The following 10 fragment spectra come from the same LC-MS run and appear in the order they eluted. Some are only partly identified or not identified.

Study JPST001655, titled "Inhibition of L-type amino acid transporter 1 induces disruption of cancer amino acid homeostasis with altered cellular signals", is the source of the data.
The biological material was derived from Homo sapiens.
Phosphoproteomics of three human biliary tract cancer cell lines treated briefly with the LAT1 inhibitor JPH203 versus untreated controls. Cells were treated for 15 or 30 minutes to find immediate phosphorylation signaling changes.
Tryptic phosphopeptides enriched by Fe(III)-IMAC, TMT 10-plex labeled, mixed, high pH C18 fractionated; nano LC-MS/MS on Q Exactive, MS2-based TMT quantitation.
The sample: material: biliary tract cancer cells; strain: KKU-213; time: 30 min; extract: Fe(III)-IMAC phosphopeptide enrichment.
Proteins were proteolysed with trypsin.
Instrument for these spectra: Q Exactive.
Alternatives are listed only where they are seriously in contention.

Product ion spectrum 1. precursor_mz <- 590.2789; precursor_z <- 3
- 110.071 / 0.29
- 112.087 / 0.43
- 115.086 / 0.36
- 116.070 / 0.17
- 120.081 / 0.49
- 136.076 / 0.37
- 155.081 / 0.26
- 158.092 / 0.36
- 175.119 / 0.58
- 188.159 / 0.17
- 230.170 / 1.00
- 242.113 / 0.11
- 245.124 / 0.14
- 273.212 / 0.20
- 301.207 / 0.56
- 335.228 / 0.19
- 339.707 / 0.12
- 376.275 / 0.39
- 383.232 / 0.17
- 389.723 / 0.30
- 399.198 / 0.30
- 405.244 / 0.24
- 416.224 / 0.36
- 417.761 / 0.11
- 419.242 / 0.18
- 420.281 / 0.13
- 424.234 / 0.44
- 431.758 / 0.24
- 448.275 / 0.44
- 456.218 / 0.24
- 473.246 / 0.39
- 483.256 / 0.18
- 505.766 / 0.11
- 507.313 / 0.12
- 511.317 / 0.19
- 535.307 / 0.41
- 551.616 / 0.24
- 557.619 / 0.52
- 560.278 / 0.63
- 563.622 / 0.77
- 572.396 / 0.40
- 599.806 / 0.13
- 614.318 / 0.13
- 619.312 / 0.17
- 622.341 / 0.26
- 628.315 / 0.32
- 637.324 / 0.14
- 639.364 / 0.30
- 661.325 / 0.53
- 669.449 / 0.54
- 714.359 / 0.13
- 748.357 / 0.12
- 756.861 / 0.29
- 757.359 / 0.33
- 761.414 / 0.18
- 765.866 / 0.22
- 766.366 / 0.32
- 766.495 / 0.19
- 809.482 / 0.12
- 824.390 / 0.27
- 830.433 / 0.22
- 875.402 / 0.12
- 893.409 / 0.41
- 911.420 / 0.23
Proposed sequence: (tmt)-AFSSRS(ph)YTSGPGSR
How sure: 99%
What each peak is: 112.087 -> imm. R-NH3, 120.081 -> imm. F, 136.076 -> imm. Y, 155.081 -> int. GP, 158.092 -> y1-NH3+, 175.119 -> y1+, 230.170 -> whole tag, 242.113 -> int. SGP, 245.124 -> y2-NH3+, 273.212 -> a1+, 301.207 -> b1+, 389.723 -> b5++, 399.198 -> y4-NH3+, 416.224 -> y4+, 420.281 -> a2+, 424.234 -> b6-H3PO4++, 448.275 -> b2+, 456.218 -> y5-NH3+, 473.246 -> y5+, 505.766 -> b7-H3PO4++, 507.313 -> a3+, 535.307 -> b3+, 557.619 -> precursor-H3PO4+++, 560.278 -> y6+, 599.806 -> b9-H3PO4++, 622.341 -> b4+, 628.315 -> b10-H3PO4++, 661.325 -> y7+, 761.414 -> b5-NH3+, 824.390 -> y8+, 893.409 -> y9-H3PO4+

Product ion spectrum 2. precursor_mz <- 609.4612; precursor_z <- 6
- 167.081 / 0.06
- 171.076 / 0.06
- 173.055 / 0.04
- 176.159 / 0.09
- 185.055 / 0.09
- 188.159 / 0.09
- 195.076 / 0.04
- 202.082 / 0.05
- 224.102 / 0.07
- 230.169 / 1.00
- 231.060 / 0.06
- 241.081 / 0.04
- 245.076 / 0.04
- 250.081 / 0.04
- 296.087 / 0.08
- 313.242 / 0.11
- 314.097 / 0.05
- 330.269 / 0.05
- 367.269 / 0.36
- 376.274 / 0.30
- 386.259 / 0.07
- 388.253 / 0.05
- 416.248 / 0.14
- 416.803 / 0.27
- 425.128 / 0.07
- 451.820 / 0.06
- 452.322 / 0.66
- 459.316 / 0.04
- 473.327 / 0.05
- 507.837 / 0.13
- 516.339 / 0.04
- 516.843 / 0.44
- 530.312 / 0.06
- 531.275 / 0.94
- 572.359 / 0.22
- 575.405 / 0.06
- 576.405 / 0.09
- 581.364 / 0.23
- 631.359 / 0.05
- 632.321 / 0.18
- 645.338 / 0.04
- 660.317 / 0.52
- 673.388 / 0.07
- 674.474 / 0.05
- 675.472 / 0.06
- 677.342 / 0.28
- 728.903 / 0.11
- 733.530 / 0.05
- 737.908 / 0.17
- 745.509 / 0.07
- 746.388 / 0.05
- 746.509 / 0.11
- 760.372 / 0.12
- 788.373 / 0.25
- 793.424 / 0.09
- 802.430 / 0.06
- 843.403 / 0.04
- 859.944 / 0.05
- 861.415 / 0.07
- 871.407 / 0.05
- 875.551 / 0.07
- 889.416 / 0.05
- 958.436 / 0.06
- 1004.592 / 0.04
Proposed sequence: (tmt)-WDEQTSNTK(tmt)GDDDEES(ph)DEEAVK(tmt)K(tmt)
How sure: 99%
What each peak is: 173.055 -> int. GD, 202.082 -> int. SN, 230.169 -> whole tag, 231.060 -> int. DD, 245.076 -> int. DE, 367.269 -> y2++, 376.274 -> y1+, 388.253 -> a1+, 416.248 -> b1+, 416.803 -> y3++, 452.322 -> y4++, 507.837 -> y5-H2O++, 516.843 -> y5++, 530.312 -> int. K(tmt)GD, 531.275 -> b2+, 572.359 -> y6-H2O++, 581.364 -> y6++, 631.359 -> int. TK(tmt)GD, 632.321 -> a3+, 645.338 -> int. K(tmt)GDD, 660.317 -> b3+, 673.388 -> y8-H3PO4++, 733.530 -> y2+, 737.908 -> y9-H3PO4++, 788.373 -> b4+, 802.430 -> y10-H3PO4++, 859.944 -> y11-H3PO4++, 871.407 -> b5-H2O+, 889.416 -> b5+, 958.436 -> b6-H2O+

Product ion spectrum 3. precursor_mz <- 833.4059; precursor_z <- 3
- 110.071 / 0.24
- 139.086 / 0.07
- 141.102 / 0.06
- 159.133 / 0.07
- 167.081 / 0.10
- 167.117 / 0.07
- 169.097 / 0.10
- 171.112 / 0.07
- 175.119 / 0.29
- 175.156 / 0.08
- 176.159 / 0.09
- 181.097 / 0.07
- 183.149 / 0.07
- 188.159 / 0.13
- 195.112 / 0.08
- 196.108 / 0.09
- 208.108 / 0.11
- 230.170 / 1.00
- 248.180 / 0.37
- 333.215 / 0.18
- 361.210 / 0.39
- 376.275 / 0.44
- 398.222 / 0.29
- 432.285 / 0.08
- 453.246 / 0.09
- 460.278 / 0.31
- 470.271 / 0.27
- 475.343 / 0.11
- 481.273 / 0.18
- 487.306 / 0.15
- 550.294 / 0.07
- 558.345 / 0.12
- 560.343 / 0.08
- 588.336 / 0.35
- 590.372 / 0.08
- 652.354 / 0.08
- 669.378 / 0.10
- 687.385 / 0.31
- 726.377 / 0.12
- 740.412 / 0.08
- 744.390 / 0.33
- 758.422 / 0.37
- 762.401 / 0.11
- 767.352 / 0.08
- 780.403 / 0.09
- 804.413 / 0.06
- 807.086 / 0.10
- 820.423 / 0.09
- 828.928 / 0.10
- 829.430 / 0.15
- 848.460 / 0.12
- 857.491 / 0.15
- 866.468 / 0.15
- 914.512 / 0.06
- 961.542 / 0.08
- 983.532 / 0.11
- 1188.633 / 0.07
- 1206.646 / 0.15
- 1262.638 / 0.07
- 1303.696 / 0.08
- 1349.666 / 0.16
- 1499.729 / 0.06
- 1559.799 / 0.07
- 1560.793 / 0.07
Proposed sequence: (tmt)-MVQSS(ph)PPISGEDNK(tmt)WER
How sure: 75%
Alternative assignments: (tmt)-MVQS(ph)SPPISGEDNK(tmt)WER 10%
The site of the modification is ambiguous.
What each peak is (first sequence): 175.119 -> y1+, 230.170 -> whole tag, 333.215 -> a1+, 361.210 -> b1+, 432.285 -> a2+, 460.278 -> b2+, 481.273 -> y5++, 560.343 -> a3+, 588.336 -> b3+, 744.390 -> b5-H3PO4+, 780.403 -> y11++, 820.423 -> y12-NH3++, 828.928 -> y12++, 829.430 -> y12++ isotope, 961.542 -> y5+, 1262.638 -> y8+, 1349.666 -> y9+, 1559.799 -> y11+, 1560.793 -> y11+ isotope

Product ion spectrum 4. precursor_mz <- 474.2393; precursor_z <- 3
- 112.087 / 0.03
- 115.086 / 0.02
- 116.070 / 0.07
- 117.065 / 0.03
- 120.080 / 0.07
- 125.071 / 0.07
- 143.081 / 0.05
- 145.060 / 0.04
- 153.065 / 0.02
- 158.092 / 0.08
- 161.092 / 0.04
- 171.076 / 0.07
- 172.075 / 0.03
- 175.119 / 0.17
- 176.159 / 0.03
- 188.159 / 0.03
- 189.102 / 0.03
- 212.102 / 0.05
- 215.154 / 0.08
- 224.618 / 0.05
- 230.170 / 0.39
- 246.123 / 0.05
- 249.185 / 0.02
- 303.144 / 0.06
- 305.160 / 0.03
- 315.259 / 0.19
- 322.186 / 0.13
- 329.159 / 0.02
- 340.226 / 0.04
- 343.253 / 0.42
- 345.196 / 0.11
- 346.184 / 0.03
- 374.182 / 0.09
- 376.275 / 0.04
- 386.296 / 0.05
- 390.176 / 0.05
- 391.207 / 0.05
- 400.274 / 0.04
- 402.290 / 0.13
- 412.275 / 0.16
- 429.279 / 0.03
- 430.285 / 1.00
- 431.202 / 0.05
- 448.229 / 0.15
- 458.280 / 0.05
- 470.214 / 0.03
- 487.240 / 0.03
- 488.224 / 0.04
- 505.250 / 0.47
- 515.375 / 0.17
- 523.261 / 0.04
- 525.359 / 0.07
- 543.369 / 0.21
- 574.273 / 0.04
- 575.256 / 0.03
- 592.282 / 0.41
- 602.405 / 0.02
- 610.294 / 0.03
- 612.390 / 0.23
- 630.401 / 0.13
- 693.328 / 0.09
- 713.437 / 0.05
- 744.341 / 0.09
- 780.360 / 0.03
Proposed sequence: (tmt)-ISISTSGGS(ph)FR
How sure: 99%
What each peak is: 112.087 -> imm. R-NH3, 117.065 -> int. SG-CO, 120.080 -> imm. F, 145.060 -> int. SG, 158.092 -> y1-NH3+, 175.119 -> y1+, 224.618 -> y4-H3PO4++, 230.170 -> whole tag, 305.160 -> y2-NH3+, 315.259 -> a1+, 322.186 -> y2+, 343.253 -> b1+, 391.207 -> y3-H3PO4+, 402.290 -> a2+, 412.275 -> b2-H2O+, 430.285 -> b2+, 448.229 -> y4-H3PO4+, 505.250 -> y5-H3PO4+, 515.375 -> a3+, 525.359 -> b3-H2O+, 543.369 -> b3+, 592.282 -> y6-H3PO4+, 602.405 -> a4+, 612.390 -> b4-H2O+, 630.401 -> b4+, 693.328 -> y7-H3PO4+, 713.437 -> b5-H2O+, 780.360 -> y8-H3PO4+

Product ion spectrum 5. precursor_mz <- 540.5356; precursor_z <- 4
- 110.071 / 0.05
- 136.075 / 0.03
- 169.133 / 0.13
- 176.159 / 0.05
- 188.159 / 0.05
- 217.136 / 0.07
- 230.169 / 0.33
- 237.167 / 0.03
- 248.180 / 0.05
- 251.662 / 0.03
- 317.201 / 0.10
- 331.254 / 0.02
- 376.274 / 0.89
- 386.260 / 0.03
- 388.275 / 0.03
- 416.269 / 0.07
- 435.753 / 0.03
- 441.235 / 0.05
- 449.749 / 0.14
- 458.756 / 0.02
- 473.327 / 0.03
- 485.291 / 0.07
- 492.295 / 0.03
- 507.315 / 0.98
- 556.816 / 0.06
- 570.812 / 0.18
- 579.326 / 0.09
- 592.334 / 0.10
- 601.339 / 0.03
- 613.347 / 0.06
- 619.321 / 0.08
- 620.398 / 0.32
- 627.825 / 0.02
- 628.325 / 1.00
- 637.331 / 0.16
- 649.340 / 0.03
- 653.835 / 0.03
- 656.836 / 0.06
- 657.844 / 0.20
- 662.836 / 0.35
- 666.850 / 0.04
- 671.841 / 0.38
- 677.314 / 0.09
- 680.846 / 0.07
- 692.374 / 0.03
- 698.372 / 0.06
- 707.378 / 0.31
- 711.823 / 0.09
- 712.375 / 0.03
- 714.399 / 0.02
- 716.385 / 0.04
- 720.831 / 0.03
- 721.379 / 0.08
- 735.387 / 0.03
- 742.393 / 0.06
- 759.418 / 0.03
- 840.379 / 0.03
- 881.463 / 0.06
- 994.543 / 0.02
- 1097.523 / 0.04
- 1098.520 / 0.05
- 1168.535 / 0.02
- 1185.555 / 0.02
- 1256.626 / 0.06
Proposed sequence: (tmt)-SVS(ph)QERLEDSVLMK(tmt)
How sure: 99%
What each peak is: 230.169 -> whole tag, 317.201 -> b1+, 376.274 -> y1+, 388.275 -> a2+, 416.269 -> b2+, 449.749 -> b6-H3PO4++, 485.291 -> b3-H3PO4+, 507.315 -> y2+, 570.812 -> b8-H3PO4++, 613.347 -> b4-H3PO4+, 620.398 -> y3+, 628.325 -> b9-H3PO4++, 671.841 -> b10-H3PO4++, 677.314 -> b9++, 711.823 -> b10-H2O++, 716.385 -> y10-NH3++, 720.831 -> b10++, 721.379 -> b11-H3PO4++, 742.393 -> b5-H3PO4+

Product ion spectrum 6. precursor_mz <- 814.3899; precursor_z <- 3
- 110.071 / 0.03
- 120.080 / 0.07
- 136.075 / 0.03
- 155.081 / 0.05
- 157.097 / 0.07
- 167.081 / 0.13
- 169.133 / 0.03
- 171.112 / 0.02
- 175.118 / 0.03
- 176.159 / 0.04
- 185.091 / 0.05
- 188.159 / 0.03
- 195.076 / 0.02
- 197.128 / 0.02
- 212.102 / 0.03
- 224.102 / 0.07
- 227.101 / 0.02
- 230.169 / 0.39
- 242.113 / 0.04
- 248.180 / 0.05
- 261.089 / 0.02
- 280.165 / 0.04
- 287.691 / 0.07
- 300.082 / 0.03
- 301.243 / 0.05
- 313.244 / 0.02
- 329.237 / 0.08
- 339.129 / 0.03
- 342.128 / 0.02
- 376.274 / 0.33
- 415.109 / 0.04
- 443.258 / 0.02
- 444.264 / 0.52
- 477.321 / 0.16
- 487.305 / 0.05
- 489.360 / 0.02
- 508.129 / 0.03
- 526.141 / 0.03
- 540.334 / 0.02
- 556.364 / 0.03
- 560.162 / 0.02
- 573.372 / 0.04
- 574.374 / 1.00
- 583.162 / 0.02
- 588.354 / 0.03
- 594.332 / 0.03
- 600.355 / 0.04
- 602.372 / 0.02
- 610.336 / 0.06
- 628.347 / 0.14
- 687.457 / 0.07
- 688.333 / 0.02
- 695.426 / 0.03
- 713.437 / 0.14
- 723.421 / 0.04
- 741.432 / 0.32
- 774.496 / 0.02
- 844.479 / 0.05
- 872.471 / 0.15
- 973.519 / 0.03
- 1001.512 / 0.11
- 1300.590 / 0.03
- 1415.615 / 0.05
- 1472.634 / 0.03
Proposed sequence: (tmt)-VDPSLMEDS(ph)DDGPSLPTK(tmt)
How sure: 98%
What each peak is: 155.081 -> int. GP, 157.097 -> int. PS-CO, 167.081 -> int. PS-H2O, 185.091 -> int. PS, 224.102 -> int. GPS-H2O, 230.169 -> whole tag, 242.113 -> int. GPS, 261.089 -> int. ME, 287.691 -> y3++, 301.243 -> a1+, 329.237 -> b1+, 376.274 -> y1+, 444.264 -> b2+, 477.321 -> y2+, 556.364 -> y3-H2O+, 574.374 -> y3+, 600.355 -> a4+, 610.336 -> b4-H2O+, 628.347 -> b4+, 687.457 -> y4+, 713.437 -> a5+, 723.421 -> b5-H2O+, 741.432 -> b5+, 774.496 -> y5+, 844.479 -> a6+, 872.471 -> b6+, 973.519 -> a7+, 1001.512 -> b7+, 1300.590 -> b10-H3PO4+, 1415.615 -> b11-H3PO4+, 1472.634 -> b12-H3PO4+

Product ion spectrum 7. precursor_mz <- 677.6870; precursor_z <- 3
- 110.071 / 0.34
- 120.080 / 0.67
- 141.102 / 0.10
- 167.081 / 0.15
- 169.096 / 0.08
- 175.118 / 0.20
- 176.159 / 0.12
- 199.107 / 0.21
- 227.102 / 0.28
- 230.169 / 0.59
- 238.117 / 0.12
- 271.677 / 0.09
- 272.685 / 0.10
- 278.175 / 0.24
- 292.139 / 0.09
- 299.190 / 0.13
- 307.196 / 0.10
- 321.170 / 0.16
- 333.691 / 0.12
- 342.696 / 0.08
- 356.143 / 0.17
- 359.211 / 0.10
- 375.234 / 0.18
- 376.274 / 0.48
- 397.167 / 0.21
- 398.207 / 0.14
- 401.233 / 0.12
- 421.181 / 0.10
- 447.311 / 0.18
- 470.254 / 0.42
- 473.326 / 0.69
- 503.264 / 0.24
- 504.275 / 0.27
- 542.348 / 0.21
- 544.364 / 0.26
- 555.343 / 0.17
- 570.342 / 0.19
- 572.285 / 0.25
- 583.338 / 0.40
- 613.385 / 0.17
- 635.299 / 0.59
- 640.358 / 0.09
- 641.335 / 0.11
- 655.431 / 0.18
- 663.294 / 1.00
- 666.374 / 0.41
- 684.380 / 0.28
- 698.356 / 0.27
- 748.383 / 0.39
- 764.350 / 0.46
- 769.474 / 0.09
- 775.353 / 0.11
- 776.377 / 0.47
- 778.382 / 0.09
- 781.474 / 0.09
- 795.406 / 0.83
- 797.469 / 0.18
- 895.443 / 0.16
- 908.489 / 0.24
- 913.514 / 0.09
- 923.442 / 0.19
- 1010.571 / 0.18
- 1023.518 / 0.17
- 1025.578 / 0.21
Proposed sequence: (tmt)-GNS(ph)LTLIDLPGHESLR
How sure: 99%
What each peak is: 110.071 -> imm. H, 175.118 -> y1+, 230.169 -> whole tag, 292.139 -> int. PGH, 321.170 -> y5++, 375.234 -> y3+, 398.207 -> y7++, 401.233 -> b2+, 421.181 -> int. PGHE, 470.254 -> b3-H3PO4+, 504.275 -> y4+, 583.338 -> b4-H3PO4+, 641.335 -> y5+, 684.380 -> b5-H3PO4+, 698.356 -> y6+, 764.350 -> b5-H2O+, 778.382 -> y7-NH3+, 795.406 -> y7+, 797.469 -> b6-H3PO4+, 895.443 -> b6+, 908.489 -> y8+, 1023.518 -> y9+, 1025.578 -> b8-H3PO4+

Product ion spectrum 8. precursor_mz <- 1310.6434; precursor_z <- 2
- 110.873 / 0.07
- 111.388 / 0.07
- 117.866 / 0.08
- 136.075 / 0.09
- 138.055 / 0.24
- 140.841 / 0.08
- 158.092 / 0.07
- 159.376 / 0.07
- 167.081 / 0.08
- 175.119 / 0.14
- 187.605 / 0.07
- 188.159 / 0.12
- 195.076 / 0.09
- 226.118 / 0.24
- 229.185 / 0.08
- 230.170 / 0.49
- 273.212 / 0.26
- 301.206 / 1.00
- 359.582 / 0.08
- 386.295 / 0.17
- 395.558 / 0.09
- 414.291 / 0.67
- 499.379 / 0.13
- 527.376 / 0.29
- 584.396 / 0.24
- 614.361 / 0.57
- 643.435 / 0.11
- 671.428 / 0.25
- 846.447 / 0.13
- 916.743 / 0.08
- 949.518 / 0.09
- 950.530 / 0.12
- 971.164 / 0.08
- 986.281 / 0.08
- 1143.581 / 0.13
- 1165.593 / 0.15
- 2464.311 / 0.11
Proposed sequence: (tmt)-AILGSYDSELTPAEYS(ph)PQLTR
How sure: 99%
What each peak is: 136.075 -> imm. Y, 158.092 -> y1-NH3+, 175.119 -> y1+, 226.118 -> int. PQ, 230.170 -> whole tag, 273.212 -> a1+, 301.206 -> b1+, 386.295 -> a2+, 414.291 -> b2+, 499.379 -> a3+, 527.376 -> b3+, 584.396 -> b4+, 614.361 -> y5+, 643.435 -> a5+, 671.428 -> b5+, 846.447 -> y7-H3PO4+, 949.518 -> b7+, 1143.581 -> y10-H3PO4+, 1165.593 -> b9+

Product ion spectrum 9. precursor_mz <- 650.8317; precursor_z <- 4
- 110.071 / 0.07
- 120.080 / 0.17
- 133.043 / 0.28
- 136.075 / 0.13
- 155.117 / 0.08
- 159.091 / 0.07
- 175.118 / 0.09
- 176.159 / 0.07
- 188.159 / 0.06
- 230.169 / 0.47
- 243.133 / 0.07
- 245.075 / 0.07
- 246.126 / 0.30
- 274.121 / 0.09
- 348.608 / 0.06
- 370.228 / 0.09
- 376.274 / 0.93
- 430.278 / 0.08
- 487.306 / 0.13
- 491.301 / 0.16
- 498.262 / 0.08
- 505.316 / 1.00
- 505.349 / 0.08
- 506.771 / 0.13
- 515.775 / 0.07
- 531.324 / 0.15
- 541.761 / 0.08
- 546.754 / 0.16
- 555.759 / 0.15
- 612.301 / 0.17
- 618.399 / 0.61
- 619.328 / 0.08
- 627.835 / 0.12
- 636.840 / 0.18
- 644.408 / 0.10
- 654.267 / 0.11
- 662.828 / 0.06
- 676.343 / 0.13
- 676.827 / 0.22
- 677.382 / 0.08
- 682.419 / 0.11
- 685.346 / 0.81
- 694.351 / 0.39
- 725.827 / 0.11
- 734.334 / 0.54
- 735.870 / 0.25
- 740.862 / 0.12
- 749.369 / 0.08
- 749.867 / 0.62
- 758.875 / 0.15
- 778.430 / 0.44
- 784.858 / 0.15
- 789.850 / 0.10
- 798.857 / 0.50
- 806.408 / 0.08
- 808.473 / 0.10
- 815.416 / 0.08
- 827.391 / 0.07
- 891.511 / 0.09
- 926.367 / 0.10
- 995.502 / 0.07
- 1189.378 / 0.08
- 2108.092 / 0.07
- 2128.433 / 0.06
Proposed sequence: (tmt)-LNRSNS(ph)ELEDEILC(cam)LEK(tmt)
How sure: 65%
Alternative assignments: (tmt)-LNRS(ph)NSELEDEILC(cam)LEK(tmt) 30%
The site of the modification is ambiguous.
What each peak is (first sequence): 133.043 -> imm. C(cam), 230.169 -> whole tag, 243.133 -> int. EL, 245.075 -> int. ED, 246.126 -> int. LC(cam)-CO, 274.121 -> int. LC(cam), 376.274 -> y1+, 487.306 -> y2-H2O+, 505.316 -> y2+, 506.771 -> b7-H3PO4++, 546.754 -> b7-H2O++, 555.759 -> b7++, 612.301 -> b8++, 618.399 -> y3+, 627.835 -> b9-H3PO4++, 676.827 -> b9++, 682.419 -> b4-H2O+, 685.346 -> b10-H3PO4++, 725.827 -> b10-NH3++, 734.334 -> b10++, 749.867 -> b11-H3PO4++, 778.430 -> y4+, 789.850 -> b11-H2O++, 798.857 -> b11++, 806.408 -> b12-H3PO4++, 891.511 -> y5+

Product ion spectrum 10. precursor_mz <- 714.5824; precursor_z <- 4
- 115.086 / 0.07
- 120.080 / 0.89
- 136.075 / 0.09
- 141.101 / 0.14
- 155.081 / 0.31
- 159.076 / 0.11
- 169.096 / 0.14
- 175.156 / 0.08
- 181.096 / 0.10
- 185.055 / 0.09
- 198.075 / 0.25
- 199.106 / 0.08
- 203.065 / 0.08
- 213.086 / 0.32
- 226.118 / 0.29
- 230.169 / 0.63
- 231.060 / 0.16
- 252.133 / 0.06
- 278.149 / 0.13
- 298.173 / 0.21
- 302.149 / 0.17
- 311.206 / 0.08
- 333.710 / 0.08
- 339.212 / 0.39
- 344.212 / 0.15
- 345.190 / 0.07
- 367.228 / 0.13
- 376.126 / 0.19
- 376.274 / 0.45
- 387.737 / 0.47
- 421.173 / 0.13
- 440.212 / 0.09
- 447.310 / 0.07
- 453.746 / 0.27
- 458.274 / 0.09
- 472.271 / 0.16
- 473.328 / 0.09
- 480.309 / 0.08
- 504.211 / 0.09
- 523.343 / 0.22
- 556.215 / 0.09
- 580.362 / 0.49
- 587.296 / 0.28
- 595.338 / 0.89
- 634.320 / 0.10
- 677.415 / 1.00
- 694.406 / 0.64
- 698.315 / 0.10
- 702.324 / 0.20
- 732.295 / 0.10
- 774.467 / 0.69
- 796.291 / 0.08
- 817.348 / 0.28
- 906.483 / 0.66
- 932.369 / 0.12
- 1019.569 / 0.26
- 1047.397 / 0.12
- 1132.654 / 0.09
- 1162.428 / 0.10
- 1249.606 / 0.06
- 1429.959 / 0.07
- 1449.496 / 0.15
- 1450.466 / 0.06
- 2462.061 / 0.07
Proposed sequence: (tmt)-NQDDDDDDDDGFFGPALPPGFK(tmt)
How sure: 99%
What each peak is: 120.080 -> imm. F, 141.101 -> int. PA-CO, 155.081 -> int. GP, 169.096 -> int. PA, 203.065 -> int. DD-CO, 226.118 -> int. GPA, 230.169 -> whole tag, 231.060 -> int. DD, 252.133 -> int. PPG, 302.149 -> int. FGP, 339.212 -> y4++, 344.212 -> b1+, 376.274 -> y1+, 387.737 -> y5++, 472.271 -> b2+, 523.343 -> y2+, 580.362 -> y3+, 587.296 -> b3+, 677.415 -> y4+, 702.324 -> b4+, 774.467 -> y5+, 817.348 -> b5+, 932.369 -> b6+, 1047.397 -> b7+, 1162.428 -> b8+, 1449.496 -> b11+